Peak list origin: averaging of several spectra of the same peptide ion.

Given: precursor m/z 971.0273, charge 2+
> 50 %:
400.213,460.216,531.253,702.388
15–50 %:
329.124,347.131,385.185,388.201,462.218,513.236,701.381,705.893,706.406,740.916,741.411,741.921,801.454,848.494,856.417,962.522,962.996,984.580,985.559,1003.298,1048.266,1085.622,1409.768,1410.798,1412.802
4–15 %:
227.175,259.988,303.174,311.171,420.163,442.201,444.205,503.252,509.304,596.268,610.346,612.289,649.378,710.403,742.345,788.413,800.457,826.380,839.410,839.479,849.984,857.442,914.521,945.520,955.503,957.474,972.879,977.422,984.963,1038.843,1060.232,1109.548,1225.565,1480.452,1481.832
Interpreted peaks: 303.17 -> y3, 701.38 -> y7, 800.46 -> y8, 984.58 -> y10, 1085.62 -> y11, 1410.80 -> y14, 705.89 -> y14^2, 1481.83 -> y15, 741.41 -> y15^2, 848.49 -> y17^2, 347.13 -> b3, 460.22 -> b4, 531.25 -> b5, 856.42 -> b8, 957.47 -> b9, 839.48 -> y17-H2O^2, 329.12 -> b3-H2O, 442.20 -> b4-H2O, 513.24 -> b5-H2O, 839.41 -> b8-NH3, 962.52 -> precursor-NH3^2, 400.21 -> int NTIA, 706.41 -> y14^2 M+1, 741.92 -> y15^2 M+1
Possible identities:
1) MNTIAPN[+0.9840]LTALVGELVGAR (prob. 0.99)
PTMs: deamidation on N7; Formula: C84H145N23O27S; Explained intensity: 52%

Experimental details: The material is from Zea mays. Fragmentation | CID.